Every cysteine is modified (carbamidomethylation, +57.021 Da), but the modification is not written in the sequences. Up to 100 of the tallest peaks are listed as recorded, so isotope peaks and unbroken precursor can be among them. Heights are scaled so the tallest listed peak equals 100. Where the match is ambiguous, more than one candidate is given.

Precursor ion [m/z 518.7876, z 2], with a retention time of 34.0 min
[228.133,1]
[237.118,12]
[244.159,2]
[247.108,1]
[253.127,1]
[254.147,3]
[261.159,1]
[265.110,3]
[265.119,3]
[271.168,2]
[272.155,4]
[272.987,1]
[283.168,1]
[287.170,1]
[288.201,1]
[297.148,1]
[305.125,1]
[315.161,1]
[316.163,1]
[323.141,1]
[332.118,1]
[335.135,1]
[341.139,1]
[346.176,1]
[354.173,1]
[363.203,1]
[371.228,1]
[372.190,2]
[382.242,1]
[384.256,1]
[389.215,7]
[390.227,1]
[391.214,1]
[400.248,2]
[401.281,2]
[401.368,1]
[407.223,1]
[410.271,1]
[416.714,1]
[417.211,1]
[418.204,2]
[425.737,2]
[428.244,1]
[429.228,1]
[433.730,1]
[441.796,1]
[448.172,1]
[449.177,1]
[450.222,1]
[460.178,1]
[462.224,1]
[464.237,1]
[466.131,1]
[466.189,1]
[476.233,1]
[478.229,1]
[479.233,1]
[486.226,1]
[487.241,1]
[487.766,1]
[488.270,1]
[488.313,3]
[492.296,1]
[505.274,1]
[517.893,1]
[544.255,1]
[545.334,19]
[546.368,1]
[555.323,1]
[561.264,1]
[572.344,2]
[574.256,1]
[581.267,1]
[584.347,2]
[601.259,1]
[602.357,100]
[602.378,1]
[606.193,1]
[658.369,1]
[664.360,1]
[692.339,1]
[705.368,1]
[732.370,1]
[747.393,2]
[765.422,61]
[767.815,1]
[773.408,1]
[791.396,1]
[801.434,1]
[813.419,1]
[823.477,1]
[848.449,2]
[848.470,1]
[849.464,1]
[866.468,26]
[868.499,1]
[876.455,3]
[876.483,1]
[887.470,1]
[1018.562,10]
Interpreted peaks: {"602.357": "y6", "765.422": "y7", "866.468": "y8", "545.334": "y5", "272.155": "b3", "254.147": "b3-H2O", "488.313": "y4", "747.393": "y7-H2O", "401.281": "y3", "244.159": "a3", "584.347": "y6-H2O", "848.449": "y8-H2O", "384.256": "y3-NH3", "288.201": "y2", "417.211": "b4-H2O", "433.730": "y8^2", "315.161": "int GGSL", "371.228": "int GSLI"}
First choice: GLTYGGSLIR
Posterior probability: 99%
Alternatives: none found
PTMs: none | Formula: C46H77N13O14 | Calculated mass: 1035.5713 Da | Intensity explained: 68% | Observed mass: 1035.561 Da | Residues the ladder does not order: G1-L2, I9-R10

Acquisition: Digestion enzyme: trypsin.